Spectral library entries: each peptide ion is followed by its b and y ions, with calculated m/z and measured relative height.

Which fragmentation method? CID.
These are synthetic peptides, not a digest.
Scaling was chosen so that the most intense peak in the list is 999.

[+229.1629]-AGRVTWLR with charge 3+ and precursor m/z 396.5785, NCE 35
#1 mz:175.119 ab:276 [y_1]
#2 mz:237.645 ab:21 [y_3^2+]
#3 mz:257.669 ab:393 [b_3^2+]
#4 mz:288.203 ab:234 [y_2]
#5 mz:301.207 ab:74 [b_1]
#6 mz:307.203 ab:21 [b_4^2+]
#7 mz:337.703 ab:11 [y_5^2+]
#8 mz:358.229 ab:149 [b_2]
#9 mz:415.753 ab:106 [y_6^2+]
#10 mz:444.264 ab:64 [y_7^2+]
#11 mz:450.766 ab:425 [b_6^2+]
#12 mz:474.282 ab:319 [y_3]
#13 mz:507.308 ab:999 [b_7^2+]
#14 mz:514.330 ab:21 [b_3]
#15 mz:575.330 ab:244 [y_4]
#16 mz:674.398 ab:138 [y_5]
#17 mz:900.525 ab:32 [b_6]

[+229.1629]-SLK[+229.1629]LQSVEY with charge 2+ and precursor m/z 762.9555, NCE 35
#1 mz:317.202 ab:30 [b_1]
#2 mz:430.286 ab:30 [b_2]
#3 mz:450.818 ab:100 [b_4^2+]
#4 mz:514.847 ab:440 [b_5^2+]
#5 mz:558.363 ab:649 [b_6^2+]
#6 mz:607.897 ab:619 [b_7^2+]
#7 mz:672.419 ab:999 [b_8^2+]
#8 mz:787.544 ab:60 [b_3]
#9 mz:900.628 ab:60 [b_4]
#10 mz:1028.687 ab:60 [b_5]
#11 mz:1095.625 ab:40 [y_7]
#12 mz:1115.719 ab:30 [b_6]
#13 mz:1208.709 ab:30 [y_8]
#14 mz:1214.787 ab:20 [b_7]

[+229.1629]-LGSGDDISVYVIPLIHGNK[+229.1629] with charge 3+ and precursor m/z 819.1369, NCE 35
#1 mz:342.703 ab:80 [y_4^2+]
#2 mz:343.254 ab:40 [b_1]
#3 mz:376.276 ab:60 [y_1]
#4 mz:399.245 ab:30 [y_5^2+]
#5 mz:400.276 ab:10 [b_2]
#6 mz:455.787 ab:10 [y_6^2+]
#7 mz:487.308 ab:40 [b_3]
#8 mz:490.319 ab:80 [y_2]
#9 mz:504.314 ab:500 [y_7^2+]
#10 mz:547.340 ab:390 [y_3]
#11 mz:560.856 ab:130 [y_8^2+]
#12 mz:610.390 ab:40 [y_9^2+]
#13 mz:659.356 ab:60 [b_5]
#14 mz:684.399 ab:420 [y_4]
#15 mz:691.922 ab:60 [y_10^2+]
#16 mz:741.456 ab:10 [y_11^2+]
#17 mz:774.383 ab:100 [b_6]
#18 mz:797.483 ab:150 [y_5]
#19 mz:841.514 ab:50 [y_13^2+]
#20 mz:887.467 ab:70 [b_7]
#21 mz:899.027 ab:30 [y_14^2+]
#22 mz:910.567 ab:50 [y_6]
#23 mz:955.035 ab:160 [b_16^2+]
#24 mz:956.541 ab:220 [y_15^2+]
#25 mz:974.499 ab:50 [b_8]
#26 mz:983.546 ab:40 [b_17^2+]
#27 mz:1007.620 ab:999 [y_7]
#28 mz:1028.568 ab:10 [y_17^2+]
#29 mz:1040.568 ab:30 [b_18^2+]
#30 mz:1057.078 ab:30 [y_18^2+]
#31 mz:1073.568 ab:300 [b_9]
#32 mz:1120.704 ab:110 [y_8]
#33 mz:1219.772 ab:40 [y_9]
#34 mz:1236.631 ab:140 [b_10]
#35 mz:1335.699 ab:170 [b_11]
#36 mz:1382.836 ab:20 [y_10]
#37 mz:1448.783 ab:260 [b_12]
#38 mz:1658.920 ab:10 [b_14]
#39 mz:1772.004 ab:40 [b_15]

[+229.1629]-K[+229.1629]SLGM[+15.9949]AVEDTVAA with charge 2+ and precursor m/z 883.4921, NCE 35
#1 mz:531.823 ab:40 [b_6^2+]
#2 mz:581.357 ab:90 [b_7^2+]
#3 mz:587.428 ab:30 [b_1]
#4 mz:645.878 ab:130 [b_8^2+]
#5 mz:674.460 ab:20 [b_2]
#6 mz:703.392 ab:699 [b_9^2+]
#7 mz:704.346 ab:40 [y_7]
#8 mz:753.916 ab:649 [b_10^2+]
#9 mz:787.544 ab:40 [b_3]
#10 mz:803.450 ab:999 [b_11^2+]
#11 mz:838.968 ab:979 [b_12^2+]
#12 mz:844.566 ab:20 [b_4]
#13 mz:991.601 ab:10 [b_5]
#14 mz:1062.638 ab:20 [b_6]
#15 mz:1161.707 ab:60 [b_7]
#16 mz:1405.776 ab:10 [b_9]

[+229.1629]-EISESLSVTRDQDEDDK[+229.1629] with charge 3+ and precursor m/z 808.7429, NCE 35
#1 mz:359.213 ab:150 [b_1]
#2 mz:376.276 ab:529 [y_1]
#3 mz:472.297 ab:80 [b_2]
#4 mz:489.733 ab:10 [y_6^2+]
#5 mz:491.303 ab:340 [y_2]
#6 mz:559.329 ab:40 [b_3]
#7 mz:606.330 ab:140 [y_3]
#8 mz:625.297 ab:20 [y_8^2+]
#9 mz:666.372 ab:90 [b_10^2+]
#10 mz:675.820 ab:240 [y_9^2+]
#11 mz:688.371 ab:190 [b_4]
#12 mz:723.885 ab:689 [b_11^2+]
#13 mz:735.372 ab:509 [y_4]
#14 mz:768.871 ab:80 [y_11^2+]
#15 mz:775.404 ab:210 [b_5]
#16 mz:787.915 ab:509 [b_12^2+]
#17 mz:825.413 ab:20 [y_12^2+]
#18 mz:845.428 ab:639 [b_13^2+]
#19 mz:850.399 ab:50 [y_5]
#20 mz:868.929 ab:120 [y_13^2+]
#21 mz:888.488 ab:90 [b_6]
#22 mz:909.950 ab:180 [b_14^2+]
#23 mz:933.450 ab:40 [y_14^2+]
#24 mz:967.463 ab:420 [b_15^2+]
#25 mz:975.520 ab:70 [b_7]
#26 mz:976.966 ab:160 [y_15^2+]
#27 mz:978.458 ab:200 [y_6]
#28 mz:1024.977 ab:999 [b_16^2+]
#29 mz:1033.508 ab:330 [y_16^2+]
#30 mz:1074.588 ab:60 [b_8]
#31 mz:1093.485 ab:100 [y_7]
#32 mz:1175.636 ab:30 [b_9]
#33 mz:1331.737 ab:10 [b_10]
#34 mz:1446.764 ab:30 [b_11]
#35 mz:1689.849 ab:20 [b_13]

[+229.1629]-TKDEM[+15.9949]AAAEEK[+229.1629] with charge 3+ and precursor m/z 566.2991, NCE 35
#1 mz:230.160 ab:30 [b_2^2+]
#2 mz:317.684 ab:30 [y_3^2+]
#3 mz:353.203 ab:40 [y_4^2+]
#4 mz:376.276 ab:679 [y_1]
#5 mz:388.721 ab:40 [y_5^2+]
#6 mz:424.240 ab:40 [y_6^2+]
#7 mz:425.713 ab:110 [b_5^2+]
#8 mz:459.313 ab:70 [b_2]
#9 mz:461.231 ab:200 [b_6^2+]
#10 mz:496.750 ab:899 [b_7^2+]
#11 mz:497.757 ab:100 [y_7^2+]
#12 mz:505.318 ab:919 [y_2]
#13 mz:532.268 ab:729 [b_8^2+]
#14 mz:574.340 ab:80 [b_3]
#15 mz:596.789 ab:999 [b_9^2+]
#16 mz:619.792 ab:20 [y_9^2+]
#17 mz:634.361 ab:999 [y_3]
#18 mz:661.311 ab:789 [b_10^2+]
#19 mz:703.382 ab:80 [b_4]
#20 mz:705.398 ab:879 [y_4]
#21 mz:776.435 ab:210 [y_5]
#22 mz:847.472 ab:80 [y_6]
#23 mz:850.418 ab:40 [b_5]
#24 mz:921.455 ab:40 [b_6]
#25 mz:992.492 ab:60 [b_7]
#26 mz:1063.529 ab:30 [b_8]

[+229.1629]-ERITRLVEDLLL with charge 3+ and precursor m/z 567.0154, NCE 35
#1 mz:245.186 ab:38 [y_2]
#2 mz:443.277 ab:38 [b_5^2+]
#3 mz:485.800 ab:615 [y_8^2+]
#4 mz:499.819 ab:19 [b_6^2+]
#5 mz:536.324 ab:19 [y_9^2+]
#6 mz:613.875 ab:38 [b_8^2+]
#7 mz:671.388 ab:692 [b_9^2+]
#8 mz:727.930 ab:999 [b_10^2+]
#9 mz:729.446 ab:134 [b_4]
#10 mz:784.472 ab:941 [b_11^2+]

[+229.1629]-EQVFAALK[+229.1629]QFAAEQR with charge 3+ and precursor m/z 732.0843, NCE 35
#1 mz:252.132 ab:10 [y_4^2+]
#2 mz:303.178 ab:330 [y_2]
#3 mz:359.213 ab:100 [b_1]
#4 mz:425.214 ab:10 [y_7^2+]
#5 mz:432.220 ab:20 [y_3]
#6 mz:487.271 ab:200 [b_2]
#7 mz:503.257 ab:70 [y_4]
#8 mz:574.294 ab:110 [y_5]
#9 mz:586.340 ab:220 [b_3]
#10 mz:603.843 ab:110 [y_8^2+]
#11 mz:660.385 ab:180 [y_9^2+]
#12 mz:673.416 ab:470 [b_8^2+]
#13 mz:695.904 ab:360 [y_10^2+]
#14 mz:721.363 ab:240 [y_6]
#15 mz:733.408 ab:30 [b_4]
#16 mz:737.445 ab:200 [b_9^2+]
#17 mz:804.445 ab:290 [b_5]
#18 mz:810.979 ab:330 [b_10^2+]
#19 mz:846.498 ab:420 [b_11^2+]
#20 mz:849.421 ab:150 [y_7]
#21 mz:854.491 ab:130 [y_13^2+]
#22 mz:875.482 ab:120 [b_6]
#23 mz:882.016 ab:529 [b_12^2+]
#24 mz:918.520 ab:400 [y_14^2+]
#25 mz:946.538 ab:999 [b_13^2+]
#26 mz:988.567 ab:80 [b_7]
#27 mz:1010.567 ab:440 [b_14^2+]
#28 mz:1206.679 ab:40 [y_8]
#29 mz:1319.763 ab:10 [y_9]
#30 mz:1390.800 ab:20 [y_10]

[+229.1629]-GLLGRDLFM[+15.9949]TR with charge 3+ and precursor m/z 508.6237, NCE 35
#1 mz:363.745 ab:500 [b_5^2+]
#2 mz:421.258 ab:999 [b_6^2+]
#3 mz:570.381 ab:500 [b_4]
#4 mz:624.852 ab:500 [b_9^2+]
#5 mz:683.354 ab:500 [y_5]

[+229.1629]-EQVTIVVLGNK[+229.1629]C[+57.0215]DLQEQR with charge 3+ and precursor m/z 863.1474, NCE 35
#1 mz:303.178 ab:120 [y_2]
#2 mz:359.213 ab:80 [b_1]
#3 mz:432.220 ab:20 [y_3]
#4 mz:487.271 ab:150 [b_2]
#5 mz:560.279 ab:40 [y_4]
#6 mz:586.340 ab:110 [b_3]
#7 mz:653.343 ab:40 [y_8^2+]
#8 mz:673.363 ab:609 [y_5]
#9 mz:687.387 ab:140 [b_4]
#10 mz:710.364 ab:40 [y_9^2+]
#11 mz:738.875 ab:170 [y_10^2+]
#12 mz:788.390 ab:50 [y_6]
#13 mz:795.417 ab:140 [y_11^2+]
#14 mz:800.472 ab:220 [b_5]
#15 mz:820.511 ab:110 [b_11^2+]
#16 mz:844.951 ab:110 [y_12^2+]
#17 mz:894.485 ab:90 [y_13^2+]
#18 mz:899.540 ab:230 [b_6]
#19 mz:900.526 ab:170 [b_12^2+]
#20 mz:948.420 ab:80 [y_7]
#21 mz:951.027 ab:60 [y_14^2+]
#22 mz:958.040 ab:999 [b_13^2+]
#23 mz:998.608 ab:180 [b_7]
#24 mz:1001.551 ab:190 [y_15^2+]
#25 mz:1014.582 ab:130 [b_14^2+]
#26 mz:1051.085 ab:110 [y_16^2+]
#27 mz:1078.611 ab:170 [b_15^2+]
#28 mz:1111.692 ab:80 [b_8]
#29 mz:1115.115 ab:170 [y_17^2+]
#30 mz:1143.132 ab:360 [b_16^2+]
#31 mz:1168.714 ab:20 [b_9]
#32 mz:1207.162 ab:240 [b_17^2+]
#33 mz:1282.757 ab:20 [b_10]
#34 mz:1305.678 ab:20 [y_8]
#35 mz:1419.721 ab:20 [y_9]
#36 mz:1476.743 ab:80 [y_10]
#37 mz:1589.827 ab:30 [y_11]
#38 mz:1688.895 ab:20 [y_12]
#39 mz:1787.964 ab:10 [y_13]

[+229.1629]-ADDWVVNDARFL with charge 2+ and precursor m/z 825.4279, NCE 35
#1 mz:279.170 ab:20 [y_2]
#2 mz:301.207 ab:30 [b_1]
#3 mz:416.234 ab:200 [b_2]
#4 mz:417.727 ab:20 [y_7^2+]
#5 mz:435.271 ab:20 [y_3]
#6 mz:506.309 ab:939 [y_4]
#7 mz:531.261 ab:649 [b_3]
#8 mz:621.336 ab:30 [y_5]
#9 mz:686.346 ab:320 [b_10^2+]
#10 mz:717.341 ab:150 [b_4]
#11 mz:735.378 ab:50 [y_6]
#12 mz:759.881 ab:100 [b_11^2+]
#13 mz:816.409 ab:180 [b_5]
#14 mz:834.447 ab:50 [y_7]
#15 mz:915.477 ab:160 [b_6]
#16 mz:933.515 ab:60 [y_8]
#17 mz:1029.520 ab:60 [b_7]
#18 mz:1119.595 ab:639 [y_9]
#19 mz:1144.547 ab:999 [b_8]
#20 mz:1215.584 ab:40 [b_9]
#21 mz:1234.621 ab:200 [y_10]
#22 mz:1349.648 ab:50 [y_11]